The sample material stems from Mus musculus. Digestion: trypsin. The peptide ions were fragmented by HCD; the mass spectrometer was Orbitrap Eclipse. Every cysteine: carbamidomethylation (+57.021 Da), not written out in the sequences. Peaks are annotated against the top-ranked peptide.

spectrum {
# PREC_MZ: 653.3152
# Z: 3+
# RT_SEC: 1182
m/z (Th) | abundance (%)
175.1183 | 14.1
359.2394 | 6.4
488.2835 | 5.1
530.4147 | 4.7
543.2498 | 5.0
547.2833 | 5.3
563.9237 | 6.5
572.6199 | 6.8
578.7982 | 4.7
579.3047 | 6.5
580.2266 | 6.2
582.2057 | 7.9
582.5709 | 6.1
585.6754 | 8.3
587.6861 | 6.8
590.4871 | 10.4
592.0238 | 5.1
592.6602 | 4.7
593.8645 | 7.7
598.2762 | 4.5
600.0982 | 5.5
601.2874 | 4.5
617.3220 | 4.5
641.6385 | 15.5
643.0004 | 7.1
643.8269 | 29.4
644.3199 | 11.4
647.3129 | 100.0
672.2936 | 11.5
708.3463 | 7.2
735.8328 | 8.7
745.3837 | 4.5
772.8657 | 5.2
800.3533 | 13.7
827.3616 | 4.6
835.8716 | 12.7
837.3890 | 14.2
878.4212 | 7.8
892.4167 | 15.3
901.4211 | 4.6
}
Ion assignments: 175.1183 is y(1) +R; 359.2394 is y(3) +AL; 488.2835 is y(4) +E; 617.3220 is y(5) +E; 745.3837 is y(6) +Q; 579.3047 is y(9)^2 +RQQ; 643.8269 is y(10)^2 +E; 708.3463 is y(11)^2 +E; 772.8657 is y(12)^2 +E; 837.3890 is y(13)^2 +E; 543.2498 is b(4); 672.2936 is b(5) +E; 735.8328 is b(11)^2; 800.3533 is b(12)^2 +E; 835.8716 is b(13)^2 +A; 892.4167 is b(14)^2 +L; 598.2762 is b(9)-18^2; 827.3616 is b(13)-17^2; 647.3129 is parent-18^3
Peptide call: QREEEERQQQEEALR, very strong, 99%
Modifications: none
Molecular formula: C77H128N28O32
Mass error: -0.6 ppm
From protein: GRB10-interacting GYF protein 2 (Gigyf2, Q6Y7W8)
Organism: Mus musculus
Observed mass: 1956.924 Da
Residues whose order the peaks leave open: Q1-R2, R7-Q9